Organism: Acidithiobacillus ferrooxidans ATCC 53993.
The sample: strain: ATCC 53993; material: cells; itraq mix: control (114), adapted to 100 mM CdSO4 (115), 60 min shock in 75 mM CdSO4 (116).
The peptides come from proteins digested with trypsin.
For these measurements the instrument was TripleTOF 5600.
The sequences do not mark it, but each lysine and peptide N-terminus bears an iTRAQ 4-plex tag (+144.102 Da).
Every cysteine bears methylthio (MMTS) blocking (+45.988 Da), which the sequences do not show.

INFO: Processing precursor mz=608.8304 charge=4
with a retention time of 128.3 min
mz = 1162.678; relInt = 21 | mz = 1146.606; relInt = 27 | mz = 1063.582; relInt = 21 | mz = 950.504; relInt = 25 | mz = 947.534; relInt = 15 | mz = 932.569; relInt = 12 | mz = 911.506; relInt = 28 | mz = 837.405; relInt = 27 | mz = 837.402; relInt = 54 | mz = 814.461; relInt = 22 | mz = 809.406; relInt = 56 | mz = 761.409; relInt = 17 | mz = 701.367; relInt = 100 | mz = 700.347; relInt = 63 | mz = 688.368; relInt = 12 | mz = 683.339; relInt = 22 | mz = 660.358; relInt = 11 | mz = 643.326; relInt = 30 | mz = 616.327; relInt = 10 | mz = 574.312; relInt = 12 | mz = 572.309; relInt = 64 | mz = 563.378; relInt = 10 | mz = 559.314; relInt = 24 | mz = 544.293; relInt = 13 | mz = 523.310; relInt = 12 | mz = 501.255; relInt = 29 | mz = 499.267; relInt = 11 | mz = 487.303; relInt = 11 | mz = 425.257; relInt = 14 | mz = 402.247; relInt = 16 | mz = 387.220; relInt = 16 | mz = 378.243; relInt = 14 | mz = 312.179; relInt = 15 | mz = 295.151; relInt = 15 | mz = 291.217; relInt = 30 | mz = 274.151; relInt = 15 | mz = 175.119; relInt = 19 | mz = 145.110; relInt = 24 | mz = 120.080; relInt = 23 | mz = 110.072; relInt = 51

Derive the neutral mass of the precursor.
2431.292 Da, calculated as (m/z − 1.00728) × 4.

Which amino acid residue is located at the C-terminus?
Arginine [R].

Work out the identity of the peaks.
- 175.12: y1 +R
- 312.18: y2 +H
- 425.26: y3 +L
- 701.37: y5 +EF
- 814.46: y6 +I
- 911.51: y7 +P
- 501.26: b3 +NQN
- 643.33: b5 +AA
- 700.35: b6 +G
- 837.41: b7 +H
- 950.50: b8 +I
- 1063.58: b9 +L
- 295.15: y2-NH3
- 1146.61: b10-H2O
- 574.31: b10-NH3++
- 110.07: imm(H)
- 120.08: imm(F)
- 145.11: intact tag

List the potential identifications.
1) NQNAAGHILTIEDPIEFLHR, confident

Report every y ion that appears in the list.
y1, y2, y3, y5, y6 and y7.

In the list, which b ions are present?
b3, b5, b6, b7, b8 and b9.